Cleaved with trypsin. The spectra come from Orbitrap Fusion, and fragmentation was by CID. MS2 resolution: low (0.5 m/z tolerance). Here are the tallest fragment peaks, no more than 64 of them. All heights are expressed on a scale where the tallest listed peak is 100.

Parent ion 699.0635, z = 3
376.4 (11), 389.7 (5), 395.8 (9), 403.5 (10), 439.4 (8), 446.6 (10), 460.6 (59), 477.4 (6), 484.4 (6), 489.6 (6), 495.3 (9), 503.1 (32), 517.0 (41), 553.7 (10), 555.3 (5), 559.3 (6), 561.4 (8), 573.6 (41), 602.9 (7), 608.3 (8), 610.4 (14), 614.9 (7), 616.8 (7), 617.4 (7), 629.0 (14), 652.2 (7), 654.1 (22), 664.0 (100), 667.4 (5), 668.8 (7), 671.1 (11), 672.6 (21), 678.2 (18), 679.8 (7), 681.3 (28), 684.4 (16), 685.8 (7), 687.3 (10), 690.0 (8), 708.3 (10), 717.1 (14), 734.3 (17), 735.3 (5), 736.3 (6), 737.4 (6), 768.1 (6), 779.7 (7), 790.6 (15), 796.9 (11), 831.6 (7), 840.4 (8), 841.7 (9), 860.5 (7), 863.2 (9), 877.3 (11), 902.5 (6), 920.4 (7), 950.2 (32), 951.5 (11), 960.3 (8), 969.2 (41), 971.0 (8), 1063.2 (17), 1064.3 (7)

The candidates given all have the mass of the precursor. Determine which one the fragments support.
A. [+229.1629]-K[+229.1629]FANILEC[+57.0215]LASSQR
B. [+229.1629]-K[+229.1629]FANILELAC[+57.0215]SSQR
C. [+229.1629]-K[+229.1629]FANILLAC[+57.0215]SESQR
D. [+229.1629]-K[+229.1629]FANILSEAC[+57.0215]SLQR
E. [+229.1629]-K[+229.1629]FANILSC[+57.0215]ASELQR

[+229.1629]-K[+229.1629]FANILSEAC[+57.0215]SLQR, option D. The matched b and y ions number 9 for A, 10 for B, 8 for C, 14 for D and 11 for E.

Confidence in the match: 99%
Assigned peaks: {"503.1": "y4", "863.2": "y7", "950.2": "y8", "1063.2": "y9", "460.6": "b4++", "517.0": "b5++", "573.6": "b6++", "616.8": "b7++", "796.9": "b10++", "840.4": "b11++", "559.3": "a1", "681.3": "y12++ or b8++", "717.1": "y6-NH3 or b9++", "734.3": "b2 or y6", "1064.3": "y9 iso1"}